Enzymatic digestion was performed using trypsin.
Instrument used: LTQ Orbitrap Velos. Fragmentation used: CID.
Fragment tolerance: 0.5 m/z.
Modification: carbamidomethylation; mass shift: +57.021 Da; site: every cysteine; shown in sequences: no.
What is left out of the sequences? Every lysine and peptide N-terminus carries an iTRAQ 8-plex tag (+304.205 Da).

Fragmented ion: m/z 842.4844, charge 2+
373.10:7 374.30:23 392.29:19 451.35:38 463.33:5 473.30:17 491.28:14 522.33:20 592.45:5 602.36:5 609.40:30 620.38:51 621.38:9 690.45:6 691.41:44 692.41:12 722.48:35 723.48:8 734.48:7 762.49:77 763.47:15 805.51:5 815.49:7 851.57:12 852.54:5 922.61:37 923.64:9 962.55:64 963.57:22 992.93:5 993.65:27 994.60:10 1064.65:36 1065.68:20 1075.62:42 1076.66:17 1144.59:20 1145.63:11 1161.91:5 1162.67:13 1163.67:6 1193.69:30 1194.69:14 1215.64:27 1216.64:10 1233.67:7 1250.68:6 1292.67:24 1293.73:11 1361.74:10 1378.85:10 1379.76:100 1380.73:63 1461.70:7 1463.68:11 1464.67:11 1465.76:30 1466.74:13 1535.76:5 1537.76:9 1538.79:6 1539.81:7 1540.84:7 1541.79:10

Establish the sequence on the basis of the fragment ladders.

From precursor m/z 842.4844 and charge 2+, the neutral mass comes to 1682.954 Da.

y ladder, read from the C-terminal end, beginning with water plus a proton (19.018):
y1 451.35: +432.33 = K(+304.21)
y2 522.33: +70.98 = A
y3 609.40: +87.07 = S
y4 722.48: +113.08 = L/I
y5 851.57: +129.09 = E
y6 922.61: +71.04 = A
y7 993.65: +71.04 = A
y8 1064.65: +71.00 = A
y9 1193.69: +129.04 = E
y10 1292.67: +98.98 = V
Beyond the last y ion, up to the whole peptide (MH+): 391.29 = S with the terminal +304.21

Reading the b ions from the N-terminus, with a proton (1.007) as the start:
b1 392.29: +391.28 = S with the terminal +304.21
b2 491.28: +98.99 = V
b3 620.38: +129.10 = E
b4 691.41: +71.03 = A
b5 762.49: +71.08 = A
b7 962.55: +200.06 = possibly A + E, or L/I + S, or T + V (order not shown)
b8 1075.62: +113.07 = L/I
b9 1162.67: +87.05 = S
b10 1233.67: +71.00 = A
Subtract the last b ion from the whole peptide (MH+, less water): 432.28 = K(+304.21)

Record: peptide SVEAAAELSAK, matched; mass 1682.966 Da, calculated. Telling L from I takes more than these masses.

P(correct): 0.99
Peak annotations:
| m/z | ion |
|---|---|
| 451.35 | y1 |
| 522.33 | y2 |
| 609.40 | y3 |
| 722.48 | y4 |
| 851.57 | y5 |
| 922.61 | y6 |
| 993.65 | y7 |
| 1064.65 | y8 |
| 1193.69 | y9 |
| 1292.67 | y10 |
| 392.29 | b1 |
| 491.28 | b2 |
| 620.38 | b3 |
| 691.41 | b4 |
| 762.49 | b5 |
| 962.55 | b7 |
| 1075.62 | b8 |
| 1162.67 | b9 |
| 1233.67 | b10 |
| 473.30 | b2-18 |
| 602.36 | b3-18 |
| 815.49 | b6-18 |
| 1144.59 | b9-18 |
| 1215.64 | b10-18 |
| 463.33 | a2 |
| 734.48 | a5 |
| 805.51 | a6 |
| 621.38 | b3 M+1 |
| 692.41 | b4 M+1 |
| 723.48 | y4 M+1 |
| 763.47 | b5 M+1 |
| 852.54 | y5 M+1 |
| 923.64 | y6 M+1 |
| 963.57 | b7 M+1 |
| 994.60 | y7 M+1 |
| 1065.68 | y8 M+1 |
| 1076.66 | b8 M+1 |
| 1145.63 | b9-18 M+1 |
| 1163.67 | b9 M+1 |
| 1194.69 | y9 M+1 |
| 1216.64 | b10-18 M+1 |
| 1293.73 | y10 M+1 |